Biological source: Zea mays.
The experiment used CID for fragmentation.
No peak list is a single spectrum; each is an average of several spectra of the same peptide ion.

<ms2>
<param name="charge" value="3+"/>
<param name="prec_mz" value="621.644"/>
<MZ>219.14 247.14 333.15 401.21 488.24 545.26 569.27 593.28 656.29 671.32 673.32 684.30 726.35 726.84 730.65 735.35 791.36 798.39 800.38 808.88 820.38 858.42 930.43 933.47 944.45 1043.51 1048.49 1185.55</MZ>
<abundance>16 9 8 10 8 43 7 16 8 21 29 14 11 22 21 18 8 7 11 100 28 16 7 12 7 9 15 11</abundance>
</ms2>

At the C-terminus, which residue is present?
That is arginine (R).

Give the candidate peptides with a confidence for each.
FVFQGVHDIFQGSPER
Assignment confidence: confident

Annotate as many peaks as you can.
- 219.14: a2
- 247.14: b2
- 333.15: int. FQG
- 401.21: y3
- 488.24: y4
- 545.26: y5
- 593.28: y10^2
- 656.29: y6-NH3
- 671.32: y12^2
- 673.32: y6
- 726.35: y13-H2O^2
- 726.84: y13-NH3^2
- 735.35: y13^2
- 798.39: b7-NH3
- 800.38: y14-NH3^2
- 808.88: y14^2
- 820.38: y7
- 858.42: y15^2
- 930.43: b8
- 933.47: y8
- 1043.51: b9
- 1048.49: y9
- 1185.55: y10